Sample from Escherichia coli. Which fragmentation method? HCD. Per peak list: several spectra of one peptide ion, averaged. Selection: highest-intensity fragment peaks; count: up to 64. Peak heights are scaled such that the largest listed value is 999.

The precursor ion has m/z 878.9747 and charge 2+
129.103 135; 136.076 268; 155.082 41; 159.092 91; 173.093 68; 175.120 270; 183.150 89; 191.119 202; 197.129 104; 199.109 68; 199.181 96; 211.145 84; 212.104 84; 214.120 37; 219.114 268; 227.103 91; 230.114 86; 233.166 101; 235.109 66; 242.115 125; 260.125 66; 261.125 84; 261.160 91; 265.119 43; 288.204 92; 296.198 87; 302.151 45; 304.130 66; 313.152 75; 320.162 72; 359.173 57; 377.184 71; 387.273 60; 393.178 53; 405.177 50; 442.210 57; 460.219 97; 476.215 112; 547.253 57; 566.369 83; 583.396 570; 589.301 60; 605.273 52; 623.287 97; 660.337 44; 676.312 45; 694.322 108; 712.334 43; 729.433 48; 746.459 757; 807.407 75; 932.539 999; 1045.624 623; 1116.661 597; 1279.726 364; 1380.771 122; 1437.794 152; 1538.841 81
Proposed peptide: FATGTYALWYPVVLR
ID confidence: very high, 99%
Modifications: none | Calculated mass: 1755.9348 Da | Bonds covered: 12 of 14 | Stretches of unproven order: F1-A2, P11-V12
Peak labels:
129.103 135 <n/a>; 136.076 268 <Imm-Y>; 155.082 41 <internal-AT-H2O>; 159.092 91 <Imm-W>; 173.093 68 <internal-AT>; 175.120 270 <y1>; 183.150 89 <n/a>; 191.119 202 <a2>; 197.129 104 <internal-PV>; 199.109 68 <n/a>; 199.181 96 <n/a>; 211.145 84 <n/a>; 212.104 84 <internal-ATG-H2O>; 214.120 37 <n/a>; 219.114 268 <b2>; 227.103 91 <n/a>; 230.114 86 <internal-ATG>; 233.166 101 <n/a>; 235.109 66 <internal-YA>; 242.115 125 <internal-TGT-H2O>; 260.125 66 <internal-TGT>; 261.125 84 <internal-YP>; 261.160 91 <n/a>; 265.119 43 <internal-TY>; 288.204 92 <y2>; 296.198 87 <internal-PVV>; 302.151 45 <b3-H2O>; 304.130 66 <n/a>; 313.152 75 <n/a>; 320.162 72 <b3>; 359.173 57 <b4-H2O>; 377.184 71 <b4>; 387.273 60 <y3>; 393.178 53 <internal-GTYA>; 405.177 50 <n/a>; 442.210 57 <n/a>; 460.219 97 <b5-H2O>; 476.215 112 <n/a>; 547.253 57 <n/a>; 566.369 83 <y5-NH3>; 583.396 570 <y5>; 589.301 60 <n/a>; 605.273 52 <n/a>; 623.287 97 <b6-H2O>; 660.337 44 <n/a>; 676.312 45 <n/a>; 694.322 108 <b7-H2O>; 712.334 43 <b7>; 729.433 48 <y6-NH3>; 746.459 757 <y6>; 807.407 75 <b8-H2O>; 932.539 999 <y7>; 1045.624 623 <y8>; 1116.661 597 <y9>; 1279.726 364 <y10>; 1380.771 122 <y11>; 1437.794 152 <y12>; 1538.841 81 <y13>